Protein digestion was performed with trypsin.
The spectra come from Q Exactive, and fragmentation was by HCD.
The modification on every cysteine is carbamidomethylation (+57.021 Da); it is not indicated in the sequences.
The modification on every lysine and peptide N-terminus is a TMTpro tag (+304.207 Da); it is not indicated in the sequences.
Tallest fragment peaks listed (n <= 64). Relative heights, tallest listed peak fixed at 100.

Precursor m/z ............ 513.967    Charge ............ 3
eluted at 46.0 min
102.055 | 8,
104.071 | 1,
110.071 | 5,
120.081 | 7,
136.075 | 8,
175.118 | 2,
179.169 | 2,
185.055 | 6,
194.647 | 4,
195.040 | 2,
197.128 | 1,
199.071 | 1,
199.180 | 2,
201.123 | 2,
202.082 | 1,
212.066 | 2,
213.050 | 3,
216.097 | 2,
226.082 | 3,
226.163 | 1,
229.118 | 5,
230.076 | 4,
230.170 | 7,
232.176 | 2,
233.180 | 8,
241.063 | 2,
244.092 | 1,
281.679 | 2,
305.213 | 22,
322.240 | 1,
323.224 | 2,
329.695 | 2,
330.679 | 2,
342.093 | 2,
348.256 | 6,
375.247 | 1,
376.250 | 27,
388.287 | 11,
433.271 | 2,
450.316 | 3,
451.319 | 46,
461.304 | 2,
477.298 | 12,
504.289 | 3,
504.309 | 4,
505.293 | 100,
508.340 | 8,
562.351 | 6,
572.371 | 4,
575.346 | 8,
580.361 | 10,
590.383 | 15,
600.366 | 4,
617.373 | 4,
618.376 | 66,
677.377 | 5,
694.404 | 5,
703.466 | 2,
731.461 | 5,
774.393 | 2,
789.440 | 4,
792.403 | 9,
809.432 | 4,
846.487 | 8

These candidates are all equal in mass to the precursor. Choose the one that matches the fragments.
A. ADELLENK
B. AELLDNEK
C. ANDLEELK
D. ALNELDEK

(B)
The counts of b and y ions that match are 5 for A, 10 for B, 3 for C and 4 for D.

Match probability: 0.99
Assigned peaks:
102.055: immonium E
201.123: LD-CO internal
202.082: DN-CO internal
216.097: NE-CO internal
226.082: NE-H2O internal
226.163: y1^2+
229.118: LD internal
230.076: DN internal
244.092: NE internal
281.679: y2-H2O^2+
305.213: whole tag
348.256: a1
376.250: b1
451.319: y1
477.298: a2
505.293: b2
562.351: y2-H2O
580.361: y2
590.383: a3
600.366: b3-H2O
618.376: b3
677.377: y3-NH3
694.404: y3
703.466: a4
731.461: b4
792.403: y4-NH3
809.432: y4
846.487: b5